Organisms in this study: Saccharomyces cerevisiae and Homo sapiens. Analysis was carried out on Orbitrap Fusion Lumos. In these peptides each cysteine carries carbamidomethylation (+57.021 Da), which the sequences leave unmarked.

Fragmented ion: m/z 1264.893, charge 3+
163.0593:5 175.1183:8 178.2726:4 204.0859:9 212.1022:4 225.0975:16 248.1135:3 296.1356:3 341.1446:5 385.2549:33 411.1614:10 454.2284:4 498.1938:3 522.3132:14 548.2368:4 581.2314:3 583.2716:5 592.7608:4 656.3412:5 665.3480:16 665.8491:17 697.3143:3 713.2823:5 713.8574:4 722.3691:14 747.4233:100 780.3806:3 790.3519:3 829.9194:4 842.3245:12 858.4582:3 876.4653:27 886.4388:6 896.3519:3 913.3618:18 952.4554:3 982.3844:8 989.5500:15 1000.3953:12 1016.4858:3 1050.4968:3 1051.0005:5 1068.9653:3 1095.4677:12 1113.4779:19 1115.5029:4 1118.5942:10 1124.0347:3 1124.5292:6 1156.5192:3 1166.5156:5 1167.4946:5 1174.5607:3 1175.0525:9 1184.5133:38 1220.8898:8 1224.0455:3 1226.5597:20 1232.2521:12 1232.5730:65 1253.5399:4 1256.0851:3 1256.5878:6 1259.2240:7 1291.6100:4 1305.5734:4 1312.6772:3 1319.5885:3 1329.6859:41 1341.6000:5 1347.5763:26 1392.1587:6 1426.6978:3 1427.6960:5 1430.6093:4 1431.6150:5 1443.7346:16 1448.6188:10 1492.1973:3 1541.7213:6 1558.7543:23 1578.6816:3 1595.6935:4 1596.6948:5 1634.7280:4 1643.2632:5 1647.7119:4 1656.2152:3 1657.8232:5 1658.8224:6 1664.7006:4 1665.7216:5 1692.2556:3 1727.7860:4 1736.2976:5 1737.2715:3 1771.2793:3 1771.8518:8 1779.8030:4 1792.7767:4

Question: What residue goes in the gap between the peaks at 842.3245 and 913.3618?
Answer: The residue matching the gap of 71.0373 is alanine (A), residue mass 71.0371.

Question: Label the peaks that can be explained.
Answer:
| m/z | ion |
|---|---|
| 175.1183 | y1 |
| 212.1022 | int(NP) |
| 225.0975 | b2 |
| 296.1356 | b3 |
| 341.1446 | int(PNE) |
| 385.2549 | y3 |
| 411.1614 | b4 |
| 454.2284 | int(PNEL) |
| 498.1938 | b5 |
| 522.3132 | y4 |
| 548.2368 | b11-H2O^2 |
| 581.2314 | b6-H2O |
| 583.2716 | int(PNELE) |
| 592.7608 | b12^2 |
| 656.3412 | y11-H2O^2 |
| 665.3480 | y11^2 |
| 665.8491 | y11^2 13C |
| 713.2823 | b7 |
| 713.8574 | y12-NH3^2 |
| 722.3691 | y12^2 |
| 747.4233 | y6 |
| 842.3245 | b8 |
| 858.4582 | y7-H2O |
| 876.4653 | y7 |
| 886.4388 | y15^2 |
| 913.3618 | b9 |
| 982.3844 | b10-H2O |
| 989.5500 | y8 |
| 1000.3953 | b10 |
| 1050.4968 | y18-H3PO4^2 |
| 1051.0005 | y18-H3PO4^2 13C |
| 1068.9653 | b20-H3PO4^2 |
| 1095.4677 | b11-H2O |
| 1113.4779 | b11 |
| 1118.5942 | y9 |
| 1124.0347 | y19-H3PO4^2 |
| 1124.5292 | y19-H3PO4^2 13C |
| 1156.5192 | a12 |
| 1166.5156 | y30^3 |
| 1167.4946 | b12-NH3 |
| 1174.5607 | y20-H3PO4^2 |
| 1175.0525 | y20-H3PO4^2 13C |
| 1184.5133 | b12 |
| 1256.0851 | y21-H3PO4^2 |
| 1256.5878 | y21-H3PO4^2 13C |
| 1291.6100 | y22-H3PO4^2 |
| 1319.5885 | a13 |
| 1329.6859 | y11 |
| 1347.5763 | b13 |
| 1426.6978 | y12-NH3 |
| 1427.6960 | y12-NH3 13C |
| 1430.6093 | b14-H2O |
| 1431.6150 | b14-H2O 13C |
| 1443.7346 | y12 |
| 1448.6188 | b14 |
| 1541.7213 | y13-NH3 |
| 1558.7543 | y13 |
| 1595.6935 | b15 |
| 1596.6948 | b15 13C |
| 1657.8232 | y14 |
| 1658.8224 | y14 13C |
| 1664.7006 | b16-H3PO4 |
| 1665.7216 | b16-H3PO4 13C |
| 1771.8518 | y15 |
| 1792.7767 | b17-H3PO4 |

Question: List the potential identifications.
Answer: HSADSTNEASLAYTFS[Phospho]QMNVDNPNELEPQHPLR
P(correct): 0.99